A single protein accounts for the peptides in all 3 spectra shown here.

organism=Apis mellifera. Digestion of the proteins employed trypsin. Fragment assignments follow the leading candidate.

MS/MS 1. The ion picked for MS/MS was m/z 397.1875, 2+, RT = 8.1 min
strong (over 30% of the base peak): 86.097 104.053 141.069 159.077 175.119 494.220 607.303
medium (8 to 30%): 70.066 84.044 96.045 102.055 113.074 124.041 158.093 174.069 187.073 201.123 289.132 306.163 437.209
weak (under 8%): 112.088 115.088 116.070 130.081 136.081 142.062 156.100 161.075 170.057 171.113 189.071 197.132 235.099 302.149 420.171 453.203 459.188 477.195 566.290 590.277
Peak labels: 175.119 -> y1 +R, 306.163 -> y2 +M, 437.209 -> y3 +M, 494.220 -> y4 +G, 607.303 -> y5 +L, 187.073 -> b2 +GE, 158.093 -> y1-NH3, 289.132 -> y2-NH3, 420.171 -> y3-NH3, 477.195 -> y4-NH3, 590.277 -> y5-NH3, 159.077 -> a2, 161.075 -> GM-CO internal, 171.113 -> LG internal, 189.071 -> GM internal, 302.149 -> LGM internal, 84.044 -> imm E-H2O, 86.097 -> imm L/I, 102.055 -> imm E, 104.053 -> imm M, 112.088 -> imm R-NH3
Hits:
1. GELGMMR (confidence 99%)

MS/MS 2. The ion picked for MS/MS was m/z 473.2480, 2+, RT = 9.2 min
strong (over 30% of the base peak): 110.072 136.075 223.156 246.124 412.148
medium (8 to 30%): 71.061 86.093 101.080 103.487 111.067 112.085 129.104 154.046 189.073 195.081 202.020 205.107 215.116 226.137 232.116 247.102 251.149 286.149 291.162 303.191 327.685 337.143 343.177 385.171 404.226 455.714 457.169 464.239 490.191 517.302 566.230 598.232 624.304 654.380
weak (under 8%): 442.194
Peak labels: 404.226 -> y3 +TQR, 517.302 -> y4 +L, 654.380 -> y5 +H, 327.685 -> y5^2, 286.149 -> y2-NH3, 412.148 -> b3-NH3, 464.239 -> precursor-H2O^2, 223.156 -> HL-CO internal, 251.149 -> HL internal, 86.093 -> imm L/I, 110.072 -> imm H, 112.085 -> imm R-NH3, 136.075 -> imm Y
Hits:
1. QYHLTQR (confidence 98%)

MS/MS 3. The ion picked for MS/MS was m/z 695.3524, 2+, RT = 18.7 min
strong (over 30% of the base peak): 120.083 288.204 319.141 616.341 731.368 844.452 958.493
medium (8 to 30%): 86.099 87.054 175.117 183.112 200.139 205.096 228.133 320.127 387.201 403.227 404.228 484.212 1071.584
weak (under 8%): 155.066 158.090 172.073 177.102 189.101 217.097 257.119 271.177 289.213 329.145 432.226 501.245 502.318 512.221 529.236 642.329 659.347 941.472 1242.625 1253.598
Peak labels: 175.117 -> y1 +R, 288.204 -> y2 +I, 403.227 -> y3 +D, 616.341 -> y5 +NV, 731.368 -> y6 +D, 844.452 -> y7 +L, 958.493 -> y8 +N, 1071.584 -> y9 +I, 1242.625 -> y11 +GN, 205.096 -> b2 +FG, 319.141 -> b3 +N, 432.226 -> b4 +I, 659.347 -> b6 +NL, 158.090 -> y1-NH3, 271.177 -> y2-NH3, 941.472 -> y8-NH3, 529.236 -> b5-NH3, 642.329 -> b6-NH3, 177.102 -> a2, 404.228 -> a4, 172.073 -> GN internal, 200.139 -> NI-CO internal, 228.133 -> NI internal, 329.145 -> DNV internal, 86.099 -> imm L/I, 87.054 -> imm N, 120.083 -> imm F, 289.213 -> y2 M+1
Hits:
1. FGNINLDNVDIR (confidence 90%)

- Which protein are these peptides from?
  Multiple inositol polyphosphate phosphatase 1 (100578307, A0A7M7G9X0).

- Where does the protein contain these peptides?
  GELGMMR (134-140), FGNINLDNVDIR (187-198), QYHLTQR (207-213).

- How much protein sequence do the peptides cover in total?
  26 of 446 residues covered (6%).